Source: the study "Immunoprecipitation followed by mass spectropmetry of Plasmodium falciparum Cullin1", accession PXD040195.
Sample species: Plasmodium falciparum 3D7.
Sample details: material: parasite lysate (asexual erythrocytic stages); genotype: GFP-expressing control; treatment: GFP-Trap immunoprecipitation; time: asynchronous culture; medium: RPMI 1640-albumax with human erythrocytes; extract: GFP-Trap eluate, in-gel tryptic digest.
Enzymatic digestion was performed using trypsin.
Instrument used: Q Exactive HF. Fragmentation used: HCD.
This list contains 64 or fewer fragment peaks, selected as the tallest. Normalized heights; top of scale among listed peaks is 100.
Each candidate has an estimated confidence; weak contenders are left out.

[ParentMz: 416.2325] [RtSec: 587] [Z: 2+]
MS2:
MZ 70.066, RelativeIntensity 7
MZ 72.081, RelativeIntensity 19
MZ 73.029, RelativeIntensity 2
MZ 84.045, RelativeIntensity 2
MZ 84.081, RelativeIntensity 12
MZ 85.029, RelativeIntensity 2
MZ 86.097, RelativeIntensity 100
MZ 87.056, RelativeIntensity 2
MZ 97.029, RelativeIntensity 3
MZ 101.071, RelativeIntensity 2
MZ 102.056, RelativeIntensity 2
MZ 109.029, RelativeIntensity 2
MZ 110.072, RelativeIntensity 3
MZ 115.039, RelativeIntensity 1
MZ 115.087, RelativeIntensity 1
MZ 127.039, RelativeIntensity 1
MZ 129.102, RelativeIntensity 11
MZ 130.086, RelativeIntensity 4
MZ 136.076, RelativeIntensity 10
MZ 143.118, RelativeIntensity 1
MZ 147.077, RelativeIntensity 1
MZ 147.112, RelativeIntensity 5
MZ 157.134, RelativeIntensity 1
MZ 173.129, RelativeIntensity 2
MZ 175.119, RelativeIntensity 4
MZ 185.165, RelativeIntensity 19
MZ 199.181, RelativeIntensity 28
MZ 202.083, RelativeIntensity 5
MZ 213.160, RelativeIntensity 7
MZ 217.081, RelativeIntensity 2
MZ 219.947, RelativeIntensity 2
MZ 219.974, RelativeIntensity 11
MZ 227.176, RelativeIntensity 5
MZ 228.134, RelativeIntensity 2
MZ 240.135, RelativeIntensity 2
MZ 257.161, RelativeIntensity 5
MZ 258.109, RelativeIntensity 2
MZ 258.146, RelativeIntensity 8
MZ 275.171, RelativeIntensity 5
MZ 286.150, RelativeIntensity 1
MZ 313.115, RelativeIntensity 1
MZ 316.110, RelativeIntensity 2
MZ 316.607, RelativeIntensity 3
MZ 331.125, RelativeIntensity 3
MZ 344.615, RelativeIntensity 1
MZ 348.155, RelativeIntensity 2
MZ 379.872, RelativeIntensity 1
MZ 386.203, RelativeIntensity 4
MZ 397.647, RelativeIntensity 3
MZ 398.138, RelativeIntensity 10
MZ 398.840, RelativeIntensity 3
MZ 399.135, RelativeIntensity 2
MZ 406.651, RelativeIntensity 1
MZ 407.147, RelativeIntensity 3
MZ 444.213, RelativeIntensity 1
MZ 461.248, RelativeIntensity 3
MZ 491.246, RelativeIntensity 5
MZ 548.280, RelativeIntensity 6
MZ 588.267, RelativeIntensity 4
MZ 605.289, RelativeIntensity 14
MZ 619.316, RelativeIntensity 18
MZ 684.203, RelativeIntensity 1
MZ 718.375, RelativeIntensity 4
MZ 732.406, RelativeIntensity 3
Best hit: LLNSEQK [99%]
Molecular formula: C35H62N10O13 | Theoretical neutral mass: 830.4498 Da | Matched intensity: 59% | From protein: Merozoite surface protein 1 (MSP1, Q8I0U8) | Protein positions: 1414-1420
Fragment ions:
immonium E-H2O	84.045
immonium K-NH3	84.081
immonium L/I	86.097
immonium N	87.056
immonium Q	101.071
immonium E	102.056
y1-H2O	129.102
y1-NH3	130.086
y1	147.112
a2	199.181
internal NS	202.083
internal SE	217.081
b2	227.176
internal LN	228.134
y2-H2O	257.161
internal EQ	258.109
y2-NH3	258.146
y2	275.171
internal NSE-H2O	313.115
internal NSE	331.125
y3-H2O	386.203
y4	491.246
y5-NH3	588.267
y5	605.289
y6	718.375